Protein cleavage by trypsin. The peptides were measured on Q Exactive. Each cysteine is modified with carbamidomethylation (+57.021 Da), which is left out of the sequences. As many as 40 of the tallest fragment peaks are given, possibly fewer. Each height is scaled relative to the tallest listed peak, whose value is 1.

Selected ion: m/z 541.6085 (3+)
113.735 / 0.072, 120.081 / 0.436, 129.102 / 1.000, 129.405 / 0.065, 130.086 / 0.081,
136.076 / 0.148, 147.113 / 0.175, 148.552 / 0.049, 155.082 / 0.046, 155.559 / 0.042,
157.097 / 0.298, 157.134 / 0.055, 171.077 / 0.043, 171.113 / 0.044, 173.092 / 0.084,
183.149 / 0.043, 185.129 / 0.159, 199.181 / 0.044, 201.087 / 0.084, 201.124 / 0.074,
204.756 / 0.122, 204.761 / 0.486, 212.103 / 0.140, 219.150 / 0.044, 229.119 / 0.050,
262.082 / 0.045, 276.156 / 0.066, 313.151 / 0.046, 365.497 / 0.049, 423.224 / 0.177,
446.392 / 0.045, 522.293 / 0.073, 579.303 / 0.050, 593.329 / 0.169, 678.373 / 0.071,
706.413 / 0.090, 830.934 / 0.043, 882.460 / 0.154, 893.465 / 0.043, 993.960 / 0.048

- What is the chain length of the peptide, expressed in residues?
  A total of 15 residues.

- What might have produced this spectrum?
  {"GVDPNTTTMLAVFEK": "99%"}

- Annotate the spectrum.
  120.081: Imm-F, 129.102: a2, 130.086: y1-NH3, 147.113: y1, 157.097: b2, 157.134: internal LA-CO, 171.113: internal AV, 185.129: internal LA, 212.103: internal PN, 276.156: y2, 313.151: internal PNT, 423.224: y3, 522.293: y4, 593.329: y5, 706.413: y6

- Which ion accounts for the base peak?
  The m/z 129.102 peak is a2, meaning the first 2 residues (GV), charge 1+, minus CO.

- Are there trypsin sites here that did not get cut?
  None.

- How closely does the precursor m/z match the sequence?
  Error +0.9 ppm vs. calculated m/z 541.6080.

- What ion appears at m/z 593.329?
  Peak m/z 593.329 -> y5: the last 5 residues (AVFEK), charge 1+.